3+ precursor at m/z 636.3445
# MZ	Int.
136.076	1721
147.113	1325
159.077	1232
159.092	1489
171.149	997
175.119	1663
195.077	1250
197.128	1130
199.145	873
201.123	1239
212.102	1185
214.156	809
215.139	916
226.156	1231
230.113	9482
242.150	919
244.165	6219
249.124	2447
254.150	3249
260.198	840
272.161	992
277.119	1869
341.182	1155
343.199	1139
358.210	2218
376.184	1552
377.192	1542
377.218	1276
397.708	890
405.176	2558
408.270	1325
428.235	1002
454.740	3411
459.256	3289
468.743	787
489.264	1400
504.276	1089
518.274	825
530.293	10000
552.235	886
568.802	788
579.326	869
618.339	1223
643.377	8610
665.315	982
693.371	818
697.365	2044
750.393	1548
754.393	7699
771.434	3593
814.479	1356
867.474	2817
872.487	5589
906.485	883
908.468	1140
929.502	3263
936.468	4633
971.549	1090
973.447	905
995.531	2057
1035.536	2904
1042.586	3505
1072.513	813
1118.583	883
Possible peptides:
#1 GTLLGHNGWVTQIATNPK: almost certain, 99%
Modified residues: none
Calculated mass: 1906.0061 Da
Protein: Small ribosomal subunit protein RACK1 (PSYICH_LOCUS9786, A0A9P0D1D7)
Location: 9-26
Organism: Psylliodes chrysocephalus
Observed mass: 1906.012 Da
Order not fixed by the main ion series: G1-T2, L4-H6
Interpreted peaks: 147.11 [y(1)], 159.08 [b(2)], 159.09 [W immonium], 197.13 [internal TL-H2O], 201.12 [internal VT], 212.10 [internal NP], 214.16 [internal QI-CO], 215.14 [internal TL], 226.16 [y(2)-H2O], 230.11 [internal TQ], 242.15 [internal QI], 244.17 [y(2)], 254.15 [b(3)-H2O], 272.16 [b(3)], 341.18 [y(3)-NH3], 343.20 [internal TQI], 358.21 [y(3)], 377.22 [y(7)-H2O 2+], 428.24 [y(8)-NH3 2+], 459.26 [y(4)], 468.74 [b(9) 2+], 518.27 [b(10) 2+], 530.29 [y(5)], 568.80 [b(11) 2+], 579.33 [b(6)], 643.38 [y(6)], 693.37 [b(7)], 750.39 [b(8)], 771.43 [y(7)], 872.49 [y(8)], 936.47 [b(9)], 971.55 [y(9)], 1035.54 [b(10)], 1118.58 [b(11)-H2O]

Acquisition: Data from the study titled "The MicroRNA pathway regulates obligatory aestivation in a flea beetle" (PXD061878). The sample was taken from Psylliodes chrysocephalus. Digested with trypsin. Spectra from Q Exactive, fragmentation method HCD.